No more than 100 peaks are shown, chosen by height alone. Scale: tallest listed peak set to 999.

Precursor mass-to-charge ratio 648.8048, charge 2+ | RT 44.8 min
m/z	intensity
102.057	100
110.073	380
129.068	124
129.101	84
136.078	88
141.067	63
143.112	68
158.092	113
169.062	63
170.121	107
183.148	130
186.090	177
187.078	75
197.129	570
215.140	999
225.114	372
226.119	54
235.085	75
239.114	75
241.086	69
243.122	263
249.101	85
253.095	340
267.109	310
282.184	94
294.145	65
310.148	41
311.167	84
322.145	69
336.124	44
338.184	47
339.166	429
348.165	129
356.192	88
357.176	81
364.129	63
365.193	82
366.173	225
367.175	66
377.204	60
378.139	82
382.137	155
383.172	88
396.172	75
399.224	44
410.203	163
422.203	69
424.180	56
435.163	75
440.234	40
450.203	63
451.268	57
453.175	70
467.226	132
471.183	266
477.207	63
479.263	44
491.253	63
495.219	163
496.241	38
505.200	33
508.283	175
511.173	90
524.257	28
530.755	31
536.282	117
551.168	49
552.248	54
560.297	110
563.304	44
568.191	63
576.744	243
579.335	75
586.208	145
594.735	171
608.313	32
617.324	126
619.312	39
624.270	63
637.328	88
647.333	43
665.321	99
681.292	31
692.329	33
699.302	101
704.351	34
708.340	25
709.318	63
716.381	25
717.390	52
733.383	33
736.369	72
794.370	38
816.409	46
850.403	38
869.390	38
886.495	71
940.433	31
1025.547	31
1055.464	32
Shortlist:
1. EINAGLLDHEEG (very likely, 90%)
Modifications: none; Molecular formula: C54H85N15O22; Observed mass: 1295.595 Da; Residues the ladder does not order: E1-N3, G5-L7, H9-G12
Assigned peaks: 102.06 [a1]; 110.07 [H immonium]; 215.14 [a2]; 339.17 [b3-H2O]; 356.19 [int(INAG)]; 357.18 [b3]; 382.14 [int(DHE)]; 399.22 [int(GLLD)]; 410.20 [b4-H2O]; 453.18 [y4-H2O]; 467.23 [b5-H2O]; 471.18 [y4]; 479.26 [int(LLDH)]; 495.22 [int(LDHE)]; 511.17 [int(DHEE)]; 568.19 [y5-H2O]; 586.21 [y5]; 794.37 [y7-H2O]; 869.39 [y8]; 940.43 [y9]

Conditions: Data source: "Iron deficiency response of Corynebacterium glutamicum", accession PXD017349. The sample was sourced from Corynebacterium glutamicum ATCC 13032. Conditions of this sample: strain: ATCC 13032; genotype: wild type; material: cells; medium: glucose minimal medium; time: late exponential phase; treatment: regular iron; dose: 36 µM iron. Digestion: trypsin. Spectrometer: TripleTOF 6600.